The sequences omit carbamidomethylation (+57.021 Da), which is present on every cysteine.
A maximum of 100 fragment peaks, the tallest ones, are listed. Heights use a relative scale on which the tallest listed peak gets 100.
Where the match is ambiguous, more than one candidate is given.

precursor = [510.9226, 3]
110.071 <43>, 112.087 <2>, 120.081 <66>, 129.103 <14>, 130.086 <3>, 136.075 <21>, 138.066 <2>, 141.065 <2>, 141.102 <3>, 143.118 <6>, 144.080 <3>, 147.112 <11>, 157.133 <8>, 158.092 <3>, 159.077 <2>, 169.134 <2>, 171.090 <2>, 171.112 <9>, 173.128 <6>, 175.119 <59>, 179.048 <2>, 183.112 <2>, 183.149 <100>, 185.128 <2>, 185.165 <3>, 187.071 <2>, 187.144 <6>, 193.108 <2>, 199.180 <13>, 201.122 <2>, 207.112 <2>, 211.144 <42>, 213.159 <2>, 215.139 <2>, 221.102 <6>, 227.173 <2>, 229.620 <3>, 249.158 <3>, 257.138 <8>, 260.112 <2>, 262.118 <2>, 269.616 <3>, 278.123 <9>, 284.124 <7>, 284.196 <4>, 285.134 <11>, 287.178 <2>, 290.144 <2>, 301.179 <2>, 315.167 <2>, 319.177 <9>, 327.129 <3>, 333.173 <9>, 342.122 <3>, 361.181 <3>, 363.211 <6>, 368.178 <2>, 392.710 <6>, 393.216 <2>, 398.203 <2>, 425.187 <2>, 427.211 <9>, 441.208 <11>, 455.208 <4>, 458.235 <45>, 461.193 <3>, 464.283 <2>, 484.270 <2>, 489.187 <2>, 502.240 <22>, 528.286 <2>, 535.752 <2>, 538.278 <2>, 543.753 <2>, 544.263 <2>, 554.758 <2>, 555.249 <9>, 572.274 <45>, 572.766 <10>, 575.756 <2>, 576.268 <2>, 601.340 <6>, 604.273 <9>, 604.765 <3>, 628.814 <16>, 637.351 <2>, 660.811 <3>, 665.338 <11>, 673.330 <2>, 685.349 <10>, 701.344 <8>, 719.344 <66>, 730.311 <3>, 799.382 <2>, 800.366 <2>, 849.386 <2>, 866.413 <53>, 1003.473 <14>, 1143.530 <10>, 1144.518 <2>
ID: PLIGM[Oxidation]HFFNPADR [secure, 99%]
PTMs: oxidation on M5; Chemical formula: C70H103N19O18S; Monoisotopic mass: 1529.7449 Da; Explained intensity: 79%; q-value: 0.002
Peak labels: y1 +R (175.119); y2 +D (290.144); y3 +A (361.181); y4 +P (458.235); y4++ (229.620); y5 +N (572.274); y6 +F (719.344); y7 +F (866.413); y8 +H (1003.473); y8++ (502.240); y9++ +M[Oxidation] (575.756); y10++ +G (604.273); y11++ +I (660.811); b2 +PL (211.144); b5 +IGM[Oxidation] (528.286); b6 +H (665.338); b6++ (333.173); y1-NH3 (158.092); y4-NH3 (441.208); y4-NH3++ (221.102); y5-NH3 (555.249); y5-NH3++ (278.123); y6-H2O (701.344); y7-NH3 (849.386); y9-CH4SO++ (543.753); y10-CH4SO (1143.530); y11-CH4SO++ (628.814); b5-CH4SO (464.283); b6-CH4SO (601.340); a2 (183.149); a6 (637.351); internal IG-CO (143.118); internal AD-CO (159.077); internal IG (171.112); internal AD (187.071); internal LI-CO (199.180); internal LI (227.173); internal HF-CO (257.138); internal FN (262.118); internal PAD (284.124); internal LIG (284.196); internal HF (285.134); internal GM[Oxidation]H (342.122); internal IGM[Oxidation]H (455.208); internal GM[Oxidation]HF (489.187); H immonium (110.071); R-NH3 immonium (112.087); F immonium (120.081); y9-CH4SO++ iso1 (544.263); y10++ iso1 (604.765); y10-CH4SO iso1 (1144.518)

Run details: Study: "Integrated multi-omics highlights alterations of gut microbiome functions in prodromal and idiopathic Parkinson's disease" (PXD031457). Conditions of this sample: organism: human gut metagenome; material: feces. Protease: trypsin. Which instrument? Q Exactive HF.